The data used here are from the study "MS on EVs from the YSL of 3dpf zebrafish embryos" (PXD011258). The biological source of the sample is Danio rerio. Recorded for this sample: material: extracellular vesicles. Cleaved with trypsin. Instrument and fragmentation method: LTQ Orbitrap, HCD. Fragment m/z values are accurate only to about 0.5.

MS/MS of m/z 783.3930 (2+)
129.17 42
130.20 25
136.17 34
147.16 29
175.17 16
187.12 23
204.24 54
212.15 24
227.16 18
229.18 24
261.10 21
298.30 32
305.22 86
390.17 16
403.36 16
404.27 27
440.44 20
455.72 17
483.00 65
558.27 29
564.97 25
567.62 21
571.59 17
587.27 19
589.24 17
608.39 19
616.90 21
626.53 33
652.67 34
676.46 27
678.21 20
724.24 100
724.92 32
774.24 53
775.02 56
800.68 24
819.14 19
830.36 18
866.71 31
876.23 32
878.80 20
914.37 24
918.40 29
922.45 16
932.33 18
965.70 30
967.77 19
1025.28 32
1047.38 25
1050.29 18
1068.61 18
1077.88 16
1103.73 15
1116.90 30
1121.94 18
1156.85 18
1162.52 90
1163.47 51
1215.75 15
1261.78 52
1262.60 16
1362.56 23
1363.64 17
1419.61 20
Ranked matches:
1) RIGIFSEDEDVTGK (high, 99%)
Modified residues: none; Formula: C67H108N18O25; Precursor error: -1.2 ppm; Intensity explained: 35%; From protein: Calcium-transporting ATPase (atp2a1l, A0A2R8RK22); Order not fixed by the main ion series: R1-I4, S6-D8, E9-D10
Annotated peaks: 1162.52 b10, 305.22 y3, 204.24 y2, 774.24 precursor-H2O 2+, 1261.78 b11, 1163.47 b10 isotope, 129.17 a1, 147.16 y1, 918.40 b8, 404.27 y4, 1362.56 b12, 187.12 y2-NH3, 440.44 b4, 1419.61 b13, 587.27 b5, 1363.64 b12 isotope, 1262.60 b11 isotope